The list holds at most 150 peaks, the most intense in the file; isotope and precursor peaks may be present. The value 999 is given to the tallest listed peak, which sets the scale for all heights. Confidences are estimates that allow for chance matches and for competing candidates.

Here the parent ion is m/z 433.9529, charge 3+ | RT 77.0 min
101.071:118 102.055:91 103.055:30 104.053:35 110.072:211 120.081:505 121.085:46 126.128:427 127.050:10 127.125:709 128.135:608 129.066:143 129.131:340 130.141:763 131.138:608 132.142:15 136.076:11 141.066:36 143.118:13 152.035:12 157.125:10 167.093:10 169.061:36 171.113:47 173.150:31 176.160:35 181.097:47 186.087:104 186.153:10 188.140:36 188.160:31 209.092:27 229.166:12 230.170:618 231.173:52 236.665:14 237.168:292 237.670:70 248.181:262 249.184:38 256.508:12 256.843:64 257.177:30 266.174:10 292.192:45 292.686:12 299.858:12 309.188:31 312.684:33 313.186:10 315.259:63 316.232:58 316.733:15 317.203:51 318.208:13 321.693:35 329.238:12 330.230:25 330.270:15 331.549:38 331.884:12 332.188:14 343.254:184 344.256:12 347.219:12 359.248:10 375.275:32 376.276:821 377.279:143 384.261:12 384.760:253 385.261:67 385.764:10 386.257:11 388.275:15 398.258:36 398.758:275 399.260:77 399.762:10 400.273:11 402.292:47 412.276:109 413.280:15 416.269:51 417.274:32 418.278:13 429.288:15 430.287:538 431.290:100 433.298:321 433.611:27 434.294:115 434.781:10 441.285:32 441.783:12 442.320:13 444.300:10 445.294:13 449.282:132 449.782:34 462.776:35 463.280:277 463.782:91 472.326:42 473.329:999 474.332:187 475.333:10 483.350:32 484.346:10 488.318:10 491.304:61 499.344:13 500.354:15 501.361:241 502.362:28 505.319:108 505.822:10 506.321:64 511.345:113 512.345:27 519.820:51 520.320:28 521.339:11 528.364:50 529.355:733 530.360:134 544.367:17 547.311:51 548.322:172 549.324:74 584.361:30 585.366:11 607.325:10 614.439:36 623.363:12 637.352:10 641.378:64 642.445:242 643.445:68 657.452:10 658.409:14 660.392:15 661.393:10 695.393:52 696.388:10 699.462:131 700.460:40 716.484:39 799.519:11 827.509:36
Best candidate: [TMT6plex]-VTVLGQPK[TMT6plex] (high)
Calculated monoisotopic mass: 1298.8328 Da
Mass error: +3.2 ppm
Order not fixed by the main ion series: none
Labelled peaks: 376.276 (y1); 473.329 (y2); 237.168 (y2^2); 658.409 (y4); 329.238 (b1); 430.287 (b2); 529.355 (b3); 642.445 (b4); 699.462 (b5); 359.248 (y1-17); 584.361 (y3-17); 292.686 (y3-17^2); 641.378 (y4-17); 412.276 (b2-18); 511.345 (b3-18); 402.292 (a2); 501.361 (a3); 143.118 (internal LG-28); 171.113 (internal LG); 186.087 (internal GQ); 101.071 (imm Q); 230.170 (tag ion); 126.128 (tag reporter); 127.125 (tag reporter); 128.135 (tag reporter); 129.131 (tag reporter); 130.141 (tag reporter); 131.138 (tag reporter); 132.142 (tag reporter 13C); 231.173 (tag ion 13C); 237.670 (y2^2 13C); 377.279 (y1 13C); 413.280 (b2-18 13C); 431.290 (b2 13C); 474.332 (y2 13C); 475.333 (y2 13C2); 502.362 (a3 13C); 512.345 (b3-18 13C); 530.360 (b3 13C); 585.366 (y3-17 13C); 643.445 (b4 13C); 700.460 (b5 13C)

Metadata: organism=Felis catus. Conditions of this sample: material: serum. The enzyme used for digestion was trypsin. MS instrument: Q Exactive.